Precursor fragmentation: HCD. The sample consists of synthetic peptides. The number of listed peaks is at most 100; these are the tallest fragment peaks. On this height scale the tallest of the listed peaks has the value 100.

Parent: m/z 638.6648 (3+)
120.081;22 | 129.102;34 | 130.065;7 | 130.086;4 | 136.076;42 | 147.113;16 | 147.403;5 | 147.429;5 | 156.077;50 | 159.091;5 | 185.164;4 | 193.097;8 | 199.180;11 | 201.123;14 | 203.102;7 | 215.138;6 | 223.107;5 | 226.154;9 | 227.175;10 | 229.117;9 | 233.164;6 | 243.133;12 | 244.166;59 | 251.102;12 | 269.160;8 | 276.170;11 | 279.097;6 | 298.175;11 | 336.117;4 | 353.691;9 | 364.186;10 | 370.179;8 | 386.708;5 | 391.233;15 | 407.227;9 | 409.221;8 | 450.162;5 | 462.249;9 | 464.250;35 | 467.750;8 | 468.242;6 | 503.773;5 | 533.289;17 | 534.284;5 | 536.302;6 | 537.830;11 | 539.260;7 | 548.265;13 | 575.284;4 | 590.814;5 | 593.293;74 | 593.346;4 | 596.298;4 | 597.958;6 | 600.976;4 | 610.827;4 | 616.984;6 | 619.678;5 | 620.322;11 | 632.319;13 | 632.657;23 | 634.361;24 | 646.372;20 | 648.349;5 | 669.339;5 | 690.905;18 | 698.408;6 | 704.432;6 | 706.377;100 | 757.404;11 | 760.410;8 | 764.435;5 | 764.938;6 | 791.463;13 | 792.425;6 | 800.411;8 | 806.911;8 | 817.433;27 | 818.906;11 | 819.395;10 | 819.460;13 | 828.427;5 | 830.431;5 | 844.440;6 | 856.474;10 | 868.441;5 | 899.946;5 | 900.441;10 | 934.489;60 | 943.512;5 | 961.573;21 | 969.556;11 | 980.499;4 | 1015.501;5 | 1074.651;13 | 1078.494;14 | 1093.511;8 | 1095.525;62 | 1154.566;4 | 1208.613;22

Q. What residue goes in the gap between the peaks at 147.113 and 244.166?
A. For a gap of 97.053, the match is proline (P), with residue mass 97.053.

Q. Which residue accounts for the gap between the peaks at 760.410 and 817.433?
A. The gap is 57.023, which matches glycine (G), residue mass 57.021.

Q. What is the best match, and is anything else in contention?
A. {"KFWALNGYDILEGYPK": "high"}

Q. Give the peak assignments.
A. 147.113: y1 | 244.166: y2 | 407.227: y3 | 464.250: y4 | 593.293: y5 | 706.377: y6 | 353.691: y6^2 | 819.460: y7 | 934.489: y8 | 467.750: y8^2 | 1154.566: y10 | 276.170: b2 | 462.249: b3 | 533.289: b4 | 646.372: b5 | 760.410: b6 | 817.433: b7 | 409.221: b7^2 | 980.499: b8 | 1095.525: b9 | 548.265: b9^2 | 1208.613: b10 | 129.102: y1-H2O | 130.086: y1-NH3 | 226.154: y2-H2O | 575.284: y5-H2O | 800.411: b7-NH3 | 1078.494: b9-NH3 | 539.260: b9-H2O^2 | 596.298: b10-NH3^2 | 632.657: precursor-H2O^3 | 199.180: int IL-CO | 201.123: int DI-CO | 215.138: int LE-CO | 227.175: int IL | 229.117: int DI | 243.133: int LE | 251.102: int YD-CO | 279.097: int YD | 336.117: int GYD | 450.162: int NGYD | 120.081: immonium F | 136.076: immonium Y | 159.091: immonium W

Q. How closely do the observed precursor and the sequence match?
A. The calculated m/z comes out at 638.6647, for an error of +0.1 ppm.

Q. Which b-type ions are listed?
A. b2, b3, b4, b5, b6, b7, b8, b9 and b10.